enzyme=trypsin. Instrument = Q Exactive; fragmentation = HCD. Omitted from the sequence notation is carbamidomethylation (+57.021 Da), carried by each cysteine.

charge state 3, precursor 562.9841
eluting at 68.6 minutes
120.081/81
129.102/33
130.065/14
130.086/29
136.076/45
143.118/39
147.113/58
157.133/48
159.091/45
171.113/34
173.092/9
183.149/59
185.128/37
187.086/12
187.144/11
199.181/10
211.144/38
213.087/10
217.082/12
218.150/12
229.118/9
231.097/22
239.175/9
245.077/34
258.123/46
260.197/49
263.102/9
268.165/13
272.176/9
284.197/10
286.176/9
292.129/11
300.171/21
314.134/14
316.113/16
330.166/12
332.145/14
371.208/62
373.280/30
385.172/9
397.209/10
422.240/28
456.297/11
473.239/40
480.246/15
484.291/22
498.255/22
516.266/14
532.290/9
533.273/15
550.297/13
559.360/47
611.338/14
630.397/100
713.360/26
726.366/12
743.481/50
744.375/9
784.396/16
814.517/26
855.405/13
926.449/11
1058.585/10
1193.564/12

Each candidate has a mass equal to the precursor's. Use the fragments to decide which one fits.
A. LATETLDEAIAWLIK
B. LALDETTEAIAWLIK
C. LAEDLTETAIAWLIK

Option: A; peptide: LATETLDEAIAWLIK.

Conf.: confident
Peak annotations:
630.40 → y5
371.21 → IAW internal
147.11 → y1
743.48 → y6
260.20 → y2
157.13 → a2
559.36 → y4
258.12 → AW internal
159.09 → W immonium
185.13 → b2
245.08 → DE internal
129.10 → y1-H2O
373.28 → y3
130.09 → y1-NH3
814.52 → y7
484.29 → IAWL internal
231.10 → TE internal
498.26 → b5-H2O
300.17 → WL internal
316.11 → DEA internal
516.27 → b5
314.13 → TET-H2O internal
611.34 → b6-H2O
332.15 → TET internal
268.17 → b3-H2O
855.41 → b8-H2O
330.17 → TLD internal
726.37 → b7-H2O
217.08 → DE-CO internal
187.14 → y3²⁺
926.45 → b9-H2O
1058.59 → y9
213.09 → TE-H2O internal
397.21 → b4-H2O
229.12 → LD internal
173.09 → AT internal
744.38 → b7
272.18 → WL-CO internal
286.18 → b3
Further peaks fit a co-eluting peptide: GLLPLFDFAYQGFAK (3+), giving b2 171.11, y2 218.15, b3 284.20, y4 422.24, y5 550.30, y6 713.36, y7 784.40, y10 1193.56